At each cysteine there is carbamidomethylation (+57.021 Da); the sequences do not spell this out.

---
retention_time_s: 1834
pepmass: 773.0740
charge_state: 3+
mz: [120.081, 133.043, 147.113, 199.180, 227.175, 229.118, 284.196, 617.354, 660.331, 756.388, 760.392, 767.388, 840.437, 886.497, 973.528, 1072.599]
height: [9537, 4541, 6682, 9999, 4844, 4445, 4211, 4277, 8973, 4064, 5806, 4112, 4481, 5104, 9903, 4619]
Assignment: IIGIDLGTTNSCVSILENGNVK
Confidence in the match: 90%
Modified residues: only the fixed ones
Molecular formula: C98H169N27O35S
Monoisotopic mass: 2316.1995 Da
Backbone bonds with an ion: 7 of 21
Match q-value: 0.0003
Order not fixed by the main ion series: I4-C12, E17-V21
Annotation: 133.043 = Imm-C(cam), 147.113 = y1, 199.180 = a2, 227.175 = b2, 229.118 = int(ID), 284.196 = b3, 660.331 = y6, 756.388 = y7-NH3, 886.497 = y8, 973.528 = y9, 1072.599 = y10

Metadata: Metaproteomic analysis of biological traces recovered from historical garments to identify proteins from humans, microbes and other organisms. Thirteen textile samples were analysed. Conditions of this sample: material: biological traces on historical clothing; extract: SDS-PAGE single band, trypsin digest. Peptides were produced with trypsin as the protease. The instrument used was Orbitrap Astral.